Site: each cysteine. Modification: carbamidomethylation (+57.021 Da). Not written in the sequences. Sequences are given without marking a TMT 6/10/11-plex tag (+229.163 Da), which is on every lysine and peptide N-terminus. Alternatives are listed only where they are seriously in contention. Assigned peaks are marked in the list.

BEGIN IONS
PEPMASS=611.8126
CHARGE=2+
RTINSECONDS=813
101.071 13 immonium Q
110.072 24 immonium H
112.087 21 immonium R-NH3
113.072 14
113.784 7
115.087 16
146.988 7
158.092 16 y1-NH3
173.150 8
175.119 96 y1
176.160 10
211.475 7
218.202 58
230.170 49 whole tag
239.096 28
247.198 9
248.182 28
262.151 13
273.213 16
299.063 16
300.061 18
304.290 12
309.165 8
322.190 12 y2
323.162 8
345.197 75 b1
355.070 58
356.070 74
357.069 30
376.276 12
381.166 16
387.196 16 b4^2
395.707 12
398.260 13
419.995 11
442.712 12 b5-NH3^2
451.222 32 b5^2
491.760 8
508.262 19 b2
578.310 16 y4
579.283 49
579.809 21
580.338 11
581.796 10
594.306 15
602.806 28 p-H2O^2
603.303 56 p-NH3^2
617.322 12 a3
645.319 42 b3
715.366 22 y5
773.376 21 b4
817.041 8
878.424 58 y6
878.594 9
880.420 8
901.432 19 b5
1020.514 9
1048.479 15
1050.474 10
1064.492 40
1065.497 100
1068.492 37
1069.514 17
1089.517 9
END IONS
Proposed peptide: DYHQQFR
Assignment confidence: 99%
Mods: only the fixed ones | Calculated monoisotopic mass: 1221.6094 Da | Cleavages seen: 6 of 6 | Residues whose order the peaks leave open: none

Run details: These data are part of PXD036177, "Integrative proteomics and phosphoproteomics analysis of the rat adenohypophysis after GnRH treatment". Sample from Rattus norvegicus. Sample details: material: adenohypophysis; multiplexed conditions: negative control and GnRH (gonadorelin) treated. Enzyme used for proteolysis: trypsin. Spectra were acquired by HCD fragmentation; the instrument was Q Exactive HF.